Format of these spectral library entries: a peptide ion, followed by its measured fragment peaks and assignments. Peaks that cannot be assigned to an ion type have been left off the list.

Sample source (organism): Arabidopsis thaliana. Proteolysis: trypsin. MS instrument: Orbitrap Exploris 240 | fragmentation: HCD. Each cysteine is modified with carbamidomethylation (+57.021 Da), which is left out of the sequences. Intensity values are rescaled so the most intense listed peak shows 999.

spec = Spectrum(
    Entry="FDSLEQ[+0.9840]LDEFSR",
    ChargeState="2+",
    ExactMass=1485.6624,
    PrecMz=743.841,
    data=[(120.081, 999, "immonium F"), (173.129, 313, "internal-SL-CO"), (175.119, 187, "y1"), (201.124, 166, "internal-SL"), (203.067, 57, "internal-DS"), (215.140, 93, "internal-LE-CO"), (235.108, 322, "a2"), (243.133, 92, "internal-LE"), (245.127, 45, "y2-NH3"), (262.152, 127, "y2"), (263.104, 631, "b2"), (330.168, 49, "internal-SLE"), (332.126, 346, "b3-H2O"), (350.137, 469, "b3"), (409.221, 133, "y3"), (538.262, 271, "y4"), (653.291, 435, "y5"), (766.377, 483, "y6"), (877.407, 117, "y7-H2O"), (895.420, 724, "y7"), (1006.449, 151, "y8-H2O"), (1024.463, 941, "y8"), (1137.543, 226, "y9"), (1224.582, 367, "y10")]
)
Certainty: 0.99

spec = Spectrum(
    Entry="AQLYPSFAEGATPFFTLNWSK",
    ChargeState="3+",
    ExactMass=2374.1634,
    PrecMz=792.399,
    data=[(120.081, 945, "immonium F"), (129.102, 104, "y1-H2O"), (136.076, 131, "immonium Y"), (147.114, 70, "y1"), (159.092, 105, "immonium W"), (172.108, 84, "a2"), (183.077, 272, "b2-NH3"), (185.093, 64, "internal-PS"), (200.104, 999, "b2"), (215.140, 73, "internal-TL"), (217.134, 263, "internal-PF-CO"), (234.146, 107, "y2"), (245.130, 180, "internal-PF"), (313.188, 468, "b3"), (314.151, 71, "internal-PSF-H2O"), (332.163, 87, "internal-PSF"), (403.199, 108, "y3-NH3"), (420.226, 68, "y3"), (448.254, 68, "a4"), (476.252, 104, "b4"), (534.266, 149, "y4"), (570.301, 117, "y9^2"), (570.802, 134, "y9^2 13C"), (620.830, 60, "y10^2"), (647.353, 84, "y5"), (748.402, 173, "y6"), (895.473, 206, "y7"), (1042.550, 114, "y8"), (1043.545, 130, "y8 13C"), (1139.592, 356, "y9"), (1140.594, 470, "y9 13C"), (1240.645, 64, "y10")]
)
Certainty: 0.99

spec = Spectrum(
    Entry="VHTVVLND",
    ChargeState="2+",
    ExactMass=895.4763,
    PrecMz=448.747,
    data=[(110.072, 244, "immonium H"), (116.034, 55, "y1-H2O"), (134.045, 569, "y1"), (185.166, 58, "internal-VL-CO"), (201.125, 37, "internal-TV"), (209.141, 39, "a2"), (213.161, 39, "internal-VL"), (221.104, 28, "internal-HT-H2O"), (228.135, 153, "internal-LN"), (230.078, 68, "y2-H2O"), (231.062, 415, "y2-NH3"), (237.135, 505, "b2"), (239.115, 128, "internal-HT"), (248.089, 431, "y2"), (300.192, 77, "internal-TVV"), (320.173, 190, "b3-H2O"), (338.184, 365, "b3"), (344.147, 156, "y3-NH3"), (361.173, 45, "y3"), (409.255, 53, "a4"), (419.241, 368, "b4-H2O"), (437.252, 626, "b4"), (508.325, 190, "a5"), (518.309, 296, "b5-H2O"), (536.319, 999, "b5"), (621.410, 35, "a6"), (631.396, 129, "b6-H2O"), (649.405, 186, "b6")]
)
Certainty: 0.99